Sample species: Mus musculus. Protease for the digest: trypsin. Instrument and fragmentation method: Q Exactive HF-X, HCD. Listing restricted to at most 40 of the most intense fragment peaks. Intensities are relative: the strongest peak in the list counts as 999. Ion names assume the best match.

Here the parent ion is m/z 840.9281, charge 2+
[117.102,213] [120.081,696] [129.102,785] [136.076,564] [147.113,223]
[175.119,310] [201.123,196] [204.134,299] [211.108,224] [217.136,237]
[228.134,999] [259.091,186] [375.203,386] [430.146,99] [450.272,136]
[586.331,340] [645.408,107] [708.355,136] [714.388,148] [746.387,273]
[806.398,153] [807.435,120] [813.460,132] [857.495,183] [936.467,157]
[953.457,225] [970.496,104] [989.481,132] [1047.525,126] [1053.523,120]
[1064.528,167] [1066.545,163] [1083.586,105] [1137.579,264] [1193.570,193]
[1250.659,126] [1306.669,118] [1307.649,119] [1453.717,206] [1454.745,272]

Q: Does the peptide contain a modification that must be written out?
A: None.

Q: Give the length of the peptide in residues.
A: Length: 14 residues.

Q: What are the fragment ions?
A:
147.113,y1
204.134,y2
450.272,y4
708.355,y6
936.467,y8
1064.528,y9
1193.570,y10
1453.717,y12
228.134,b2
375.203,b3
129.102,y1-H2O
211.108,b2-NH3
259.091,EE internal
120.081,imm(F)

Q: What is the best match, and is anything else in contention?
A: VQFLEQEVEEFVGK (0.99)

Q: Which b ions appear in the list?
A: b2 and b3.

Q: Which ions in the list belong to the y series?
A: y1, y2, y4, y6, y8, y9, y10 and y12.